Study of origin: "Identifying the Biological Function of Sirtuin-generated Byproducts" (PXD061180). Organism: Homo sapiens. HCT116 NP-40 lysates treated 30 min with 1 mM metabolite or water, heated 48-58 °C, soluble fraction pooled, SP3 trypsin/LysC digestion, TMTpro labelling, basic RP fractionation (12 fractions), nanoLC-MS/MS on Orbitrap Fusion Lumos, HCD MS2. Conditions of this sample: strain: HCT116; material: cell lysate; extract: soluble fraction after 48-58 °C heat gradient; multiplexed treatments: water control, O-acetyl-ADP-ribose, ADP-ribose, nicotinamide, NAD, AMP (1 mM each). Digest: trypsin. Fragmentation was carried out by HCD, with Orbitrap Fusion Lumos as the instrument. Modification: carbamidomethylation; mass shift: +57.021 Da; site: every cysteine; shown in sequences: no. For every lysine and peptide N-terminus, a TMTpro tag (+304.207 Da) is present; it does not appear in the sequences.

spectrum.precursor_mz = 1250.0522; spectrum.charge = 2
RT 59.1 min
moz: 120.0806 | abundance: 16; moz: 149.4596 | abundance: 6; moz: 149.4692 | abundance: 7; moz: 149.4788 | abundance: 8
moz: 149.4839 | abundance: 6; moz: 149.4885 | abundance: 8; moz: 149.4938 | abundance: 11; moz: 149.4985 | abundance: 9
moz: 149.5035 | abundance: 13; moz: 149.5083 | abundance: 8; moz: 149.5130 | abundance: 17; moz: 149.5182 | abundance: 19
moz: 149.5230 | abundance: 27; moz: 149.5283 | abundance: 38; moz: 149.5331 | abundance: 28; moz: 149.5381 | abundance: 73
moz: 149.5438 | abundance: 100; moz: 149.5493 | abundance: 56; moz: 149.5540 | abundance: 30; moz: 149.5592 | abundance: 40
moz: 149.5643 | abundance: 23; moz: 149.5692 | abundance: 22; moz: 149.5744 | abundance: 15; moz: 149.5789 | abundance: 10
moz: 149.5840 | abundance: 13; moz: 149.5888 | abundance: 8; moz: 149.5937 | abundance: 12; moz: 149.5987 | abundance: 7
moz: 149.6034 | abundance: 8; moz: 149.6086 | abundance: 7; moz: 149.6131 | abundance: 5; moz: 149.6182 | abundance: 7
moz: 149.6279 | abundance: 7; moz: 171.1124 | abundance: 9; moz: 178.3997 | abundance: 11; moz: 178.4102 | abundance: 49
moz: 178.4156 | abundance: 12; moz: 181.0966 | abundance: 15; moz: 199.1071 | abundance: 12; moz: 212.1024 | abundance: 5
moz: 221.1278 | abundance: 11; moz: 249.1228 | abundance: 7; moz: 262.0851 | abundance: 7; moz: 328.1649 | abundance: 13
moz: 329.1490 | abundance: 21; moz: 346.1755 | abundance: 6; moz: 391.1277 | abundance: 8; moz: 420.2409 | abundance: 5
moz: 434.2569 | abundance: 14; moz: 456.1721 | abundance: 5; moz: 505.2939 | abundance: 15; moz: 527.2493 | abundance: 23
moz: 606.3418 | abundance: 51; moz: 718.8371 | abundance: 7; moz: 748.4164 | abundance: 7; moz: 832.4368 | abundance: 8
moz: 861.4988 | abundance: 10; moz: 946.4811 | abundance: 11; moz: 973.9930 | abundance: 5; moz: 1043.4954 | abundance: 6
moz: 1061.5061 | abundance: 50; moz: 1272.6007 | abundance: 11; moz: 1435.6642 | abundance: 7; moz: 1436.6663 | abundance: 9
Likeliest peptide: EATPENDPNYFM[+15.9949]NEPTFY
Certainty: 99%
Not ruled out: nothing close
Elemental formula: C106[13C]7H156N22[15N]2O38S; Intensity explained: 25%; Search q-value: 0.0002; Observed mass: 2498.090 Da; Specificity: one end was not made by the enzyme
Fragment annotation: 329.15 y2 | 527.25 y4 | 434.26 b1 | 505.29 b2 | 606.34 b3 | 832.44 b5 | 946.48 b6 | 1061.51 b7 | 1272.60 b9 | 1435.66 b10 | 1043.50 b7-H2O | 328.16 int. PTF-H2O | 346.18 int. PTF | 391.13 int. M[+15.9949]NE | 456.17 int. PEND | 120.08 immonium F | 1436.67 b10 M+1